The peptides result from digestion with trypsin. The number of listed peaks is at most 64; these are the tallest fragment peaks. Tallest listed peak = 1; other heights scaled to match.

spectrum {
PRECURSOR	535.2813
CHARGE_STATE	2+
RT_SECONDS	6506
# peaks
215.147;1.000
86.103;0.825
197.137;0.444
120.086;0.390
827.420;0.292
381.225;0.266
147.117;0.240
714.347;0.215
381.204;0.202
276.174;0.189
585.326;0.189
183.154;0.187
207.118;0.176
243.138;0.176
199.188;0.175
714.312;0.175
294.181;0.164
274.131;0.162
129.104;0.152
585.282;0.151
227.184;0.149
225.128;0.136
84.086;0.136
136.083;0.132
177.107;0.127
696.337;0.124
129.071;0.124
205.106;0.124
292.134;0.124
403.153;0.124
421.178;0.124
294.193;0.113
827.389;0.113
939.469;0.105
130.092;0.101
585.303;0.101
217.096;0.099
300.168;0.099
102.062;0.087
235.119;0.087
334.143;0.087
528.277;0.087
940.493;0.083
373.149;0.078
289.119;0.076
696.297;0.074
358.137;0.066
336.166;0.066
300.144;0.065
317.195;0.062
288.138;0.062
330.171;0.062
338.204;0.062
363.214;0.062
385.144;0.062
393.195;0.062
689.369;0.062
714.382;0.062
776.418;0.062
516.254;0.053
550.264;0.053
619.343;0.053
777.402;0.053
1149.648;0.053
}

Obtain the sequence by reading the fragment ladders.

The uncharged mass of the precursor at m/z 535.2813 (2+) is 1068.548 Da.

Series: y; read from: C-terminus; start: water plus a proton (19.018):
y1 147.117: +128.099 = K
y2 294.181: +147.064 = F
y3 381.204: +87.023 = S
y4 528.277: +147.073 = F
y5 585.303: +57.026 = G
y6 714.347: +129.044 = E
y7 827.420: +113.073 = L/I
y8 940.493: +113.073 = L/I
From the end of the y ladder to the whole peptide (MH+): 129.06 = E

Starting from a proton (1.007), the b series reads from the N-terminus:
b2 243.138: +242.131 = a gap consistent with E + L/I, or K + N
b ion 689.369: +446.231 = a gap of unknown composition
Last b ion to whole peptide (MH+, less water): 362.18 = a gap of unknown composition

With a calculated mass of 1068.549 Da, EILEGFSFK is the matched peptide. These steps cannot tell L from I.

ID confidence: 99%
Peak labels:
- 129.104: y1-H2O
- 147.117: y1
- 215.147: a2
- 225.128: b2-H2O
- 243.138: b2
- 276.174: y2-H2O
- 292.134: int GFS
- 294.181: y2
- 334.143: int EGF
- 338.204: b3-H2O
- 363.214: y3-H2O
- 381.204: y3
- 421.178: int EGFS
- 528.277: y4
- 585.303: y5
- 689.369: b6
- 696.337: y6-H2O
- 714.347: y6
- 827.420: y7
- 940.493: y8